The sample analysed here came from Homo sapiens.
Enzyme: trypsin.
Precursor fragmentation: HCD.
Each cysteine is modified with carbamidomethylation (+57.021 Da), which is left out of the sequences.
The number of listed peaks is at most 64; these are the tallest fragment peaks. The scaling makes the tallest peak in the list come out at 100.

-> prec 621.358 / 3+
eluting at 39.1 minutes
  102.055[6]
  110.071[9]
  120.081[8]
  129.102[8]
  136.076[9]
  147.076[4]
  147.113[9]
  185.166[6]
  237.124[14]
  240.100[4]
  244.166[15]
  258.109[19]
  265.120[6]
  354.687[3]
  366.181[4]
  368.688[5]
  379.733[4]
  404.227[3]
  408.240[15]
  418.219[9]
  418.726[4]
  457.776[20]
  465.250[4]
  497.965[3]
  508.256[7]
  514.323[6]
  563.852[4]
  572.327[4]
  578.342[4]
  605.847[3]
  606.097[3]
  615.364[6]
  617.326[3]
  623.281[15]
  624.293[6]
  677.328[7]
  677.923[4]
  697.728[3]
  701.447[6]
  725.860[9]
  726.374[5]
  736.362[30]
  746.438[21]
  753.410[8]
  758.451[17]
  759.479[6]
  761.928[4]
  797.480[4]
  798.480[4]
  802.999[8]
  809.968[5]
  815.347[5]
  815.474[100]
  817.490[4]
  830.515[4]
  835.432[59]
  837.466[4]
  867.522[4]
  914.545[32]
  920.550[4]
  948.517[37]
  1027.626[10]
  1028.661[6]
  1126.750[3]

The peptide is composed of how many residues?
Its length is 17 residues.

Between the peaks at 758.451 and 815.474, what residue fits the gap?
The separation is 57.023, consistent with glycine (G) at residue mass 57.021.

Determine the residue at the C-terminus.
Residue: lysine (K).

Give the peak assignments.
102.055 -> a1, 110.071 -> Imm-H, 129.102 -> y1-H2O, 147.113 -> y1, 240.100 -> b2-H2O, 244.166 -> y2, 258.109 -> b2, 368.688 -> b6++, 379.733 -> y7++, 408.240 -> y8++, 418.219 -> b7++, 457.776 -> y9++, 465.250 -> int. HDIV, 508.256 -> b4, 514.323 -> y10++, 563.852 -> y11++, 578.342 -> y16+++, 623.281 -> b5, 736.362 -> b6, 746.438 -> y14++, 753.410 -> b14++, 758.451 -> y7, 815.474 -> y8, 835.432 -> b7, 914.545 -> y9, 948.517 -> b8, 1027.626 -> y10

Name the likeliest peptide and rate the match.
(ac)-SQIHDIVLVGGSTRIPK (confidence 99%)